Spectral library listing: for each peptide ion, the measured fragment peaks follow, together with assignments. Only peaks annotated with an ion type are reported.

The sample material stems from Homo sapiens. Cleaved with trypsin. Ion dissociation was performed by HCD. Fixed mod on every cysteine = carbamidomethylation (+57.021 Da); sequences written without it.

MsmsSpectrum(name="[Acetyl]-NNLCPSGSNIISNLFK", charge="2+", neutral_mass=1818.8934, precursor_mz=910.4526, Mz=np.array([120.080, 129.065, 129.102, 133.043, 147.113, 243.109, 253.093, 254.076, 271.103, 294.180, 356.192, 366.176, 367.160, 384.187, 521.304, 544.219, 556.272, 608.338, 638.850, 709.860, 718.858, 721.422, 1092.601, 1179.634, 1258.670, 1259.659, 1276.686, 1418.698, 1419.688, 1436.714, 1549.806]), I=np.array([19, 28, 31, 83, 41, 18, 204, 148, 522, 59, 114, 77, 61, 306, 22, 41, 70, 135, 95, 30, 51, 93, 87, 85, 53, 77, 1000, 24, 30, 281, 60]), ion=["F immonium", "a(1)", "y(1)-18", "C(cam) immonium", "y(1)", "a(2)", "b(2)-18", "b(2)-17", "b(2)", "y(2)", "a(3)", "b(3)-18", "b(3)-17", "b(3)", "y(4)", "b(4)", "internal PSGSNI", "y(5)", "y(12)(2+)", "y(13)-18(2+)", "y(13)(2+)", "y(6)", "y(10)", "y(11)", "y(12)-18", "y(12)-17", "y(12)", "y(13)-18", "y(13)-17", "y(13)", "y(14)"])
Probability correct: 0.99

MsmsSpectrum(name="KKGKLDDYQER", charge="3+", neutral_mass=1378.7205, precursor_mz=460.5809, Mz=np.array([101.071, 101.108, 102.055, 112.087, 129.103, 136.076, 158.093, 175.119, 186.124, 240.171, 257.197, 269.689, 298.146, 299.208, 304.162, 314.219, 327.203, 335.716, 384.716, 393.230, 414.236, 415.194, 427.303, 432.220, 442.314, 454.576, 454.906, 474.762, 533.762, 553.270, 562.273, 595.284, 617.315, 617.810, 626.321, 710.311, 825.338, 938.422, 1123.539]), I=np.array([28, 30, 70, 18, 1000, 126, 23, 154, 110, 21, 24, 24, 19, 19, 86, 33, 55, 52, 47, 36, 22, 33, 16, 172, 17, 17, 517, 22, 38, 17, 178, 211, 34, 62, 534, 153, 151, 106, 42]), ion=["Q immonium", "a(1)", "E immonium", "R-17 immonium", "b(2)(2+)", "Y immonium", "y(1)-17", "y(1)", "internal KG", "b(2)-17", "b(2)", "b(5)-17(2+)", "y(4)(2+)", "internal GKL", "y(2)", "b(3)", "b(6)-17(2+)", "b(6)(2+)", "b(7)-17(2+)", "b(7)(2+)", "internal GKLD", "y(3)-17", "internal KGKL", "y(3)", "b(4)", "prec-18(3+)", "prec-17(3+)", "b(8)(2+)", "y(8)(2+)", "y(9)-18(2+)", "y(9)(2+)", "y(4)", "y(10)-18(2+)", "y(10)-17(2+)", "y(10)(2+)", "y(5)", "y(6)", "y(7)", "y(9)"])
Probability correct: 0.99

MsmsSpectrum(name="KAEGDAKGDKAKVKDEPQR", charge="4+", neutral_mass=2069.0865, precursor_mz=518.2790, Mz=np.array([101.108, 102.055, 112.087, 173.092, 175.119, 182.129, 183.113, 200.140, 200.619, 201.087, 312.156, 329.182, 372.189, 373.138, 378.189, 386.701, 400.230, 436.237, 436.709, 457.585, 476.274, 483.221, 484.204, 500.283, 500.757, 501.231, 513.775, 514.024, 514.274, 514.615, 523.962, 529.273, 535.800, 544.276, 557.628, 572.268, 581.311, 599.850, 624.327, 624.660, 641.347, 644.301, 648.005, 649.856, 657.361, 657.863, 676.871, 685.874, 700.363, 749.920, 772.395, 785.442, 871.463]), I=np.array([15, 33, 12, 54, 98, 15, 54, 93, 26, 45, 14, 13, 29, 46, 12, 71, 221, 47, 38, 91, 91, 38, 130, 108, 59, 248, 114, 967, 1000, 38, 844, 171, 70, 15, 81, 70, 107, 104, 203, 280, 14, 261, 628, 63, 28, 29, 14, 382, 28, 37, 142, 29, 110]), ion=["a(1)", "E immonium", "R-17 immonium", "internal AE-28", "y(1)", "b(2)-18", "b(2)-17", "b(2)", "y(3)(2+)", "internal AE", "b(3)-17", "b(3)", "internal GDAK", "internal AEGD", "y(6)-17(2+)", "y(6)(2+)", "y(3)", "y(7)(2+)", "b(9)(2+)", "y(12)(3+)", "b(14)(3+)", "b(5)-18", "b(5)-17", "y(8)(2+)", "b(10)(2+)", "b(5)", "prec-18(4+)", "prec-17(4+)", "prec-17(4+)+i", "b(15)(3+)", "y(14)(3+)", "y(4)", "y(9)(2+)", "a(6)", "b(16)(3+)", "b(6)", "y(16)(3+)", "y(10)(2+)", "y(17)(3+)", "y(17)(3+)+i", "b(13)-17(2+)", "y(5)", "y(18)(3+)", "b(13)(2+)", "y(11)(2+)", "y(11)(2+)+i", "y(12)-18(2+)", "y(12)(2+)", "b(7)", "y(13)(2+)", "y(6)", "y(14)(2+)", "y(7)"])
Probability correct: 0.99